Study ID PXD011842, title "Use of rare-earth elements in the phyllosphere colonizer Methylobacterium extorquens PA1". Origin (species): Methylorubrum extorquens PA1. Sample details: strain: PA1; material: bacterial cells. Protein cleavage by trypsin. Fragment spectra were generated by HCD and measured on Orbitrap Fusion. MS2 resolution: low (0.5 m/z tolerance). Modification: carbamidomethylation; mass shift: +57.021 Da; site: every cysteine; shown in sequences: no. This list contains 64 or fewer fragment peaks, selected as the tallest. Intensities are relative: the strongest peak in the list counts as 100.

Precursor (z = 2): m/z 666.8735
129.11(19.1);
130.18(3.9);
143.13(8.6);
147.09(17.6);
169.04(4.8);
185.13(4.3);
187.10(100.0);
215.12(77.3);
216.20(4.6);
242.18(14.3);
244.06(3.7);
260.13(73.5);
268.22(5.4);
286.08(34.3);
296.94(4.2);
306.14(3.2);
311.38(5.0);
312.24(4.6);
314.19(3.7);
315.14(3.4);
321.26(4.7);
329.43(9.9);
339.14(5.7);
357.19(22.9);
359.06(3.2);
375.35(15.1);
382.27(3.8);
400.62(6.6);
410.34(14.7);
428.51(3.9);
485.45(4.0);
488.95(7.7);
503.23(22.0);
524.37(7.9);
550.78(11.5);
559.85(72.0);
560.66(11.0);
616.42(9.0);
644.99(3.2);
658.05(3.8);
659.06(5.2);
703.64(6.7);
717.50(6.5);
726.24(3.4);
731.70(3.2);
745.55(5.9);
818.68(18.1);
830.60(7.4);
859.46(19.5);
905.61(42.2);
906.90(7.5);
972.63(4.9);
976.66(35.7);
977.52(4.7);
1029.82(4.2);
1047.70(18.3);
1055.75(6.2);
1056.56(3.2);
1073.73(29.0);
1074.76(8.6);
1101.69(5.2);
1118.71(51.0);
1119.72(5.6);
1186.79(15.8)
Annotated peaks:
147.09 y1
260.13 y2
375.35 y3
503.23 y4
731.70 y6
818.68 y7
905.61 y8
976.66 y9
488.95 y9^2
1047.70 y10
524.37 y10^2
1118.71 y11
559.85 y11^2
616.42 y12^2
215.12 b2
286.08 b3
357.19 b4
428.51 b5
830.60 b9
1073.73 b11
1186.79 b12
129.11 y1-H2O
242.18 y2-H2O
485.45 y4-H2O
1101.69 y11-NH3
268.22 b3-H2O
410.34 b5-H2O
1055.75 b11-H2O
187.10 a2
329.43 a4
658.05 precursor-H2O^2
977.52 y9 M+1
1074.76 b11 M+1
1119.72 y11 M+1
Leading candidate: TLAAASSLDKDLK, probability 99%
Calculated monoisotopic mass: 1331.7296 Da; Backbone bonds with an ion: 11 of 12; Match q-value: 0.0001; Neutral mass: 1331.732 Da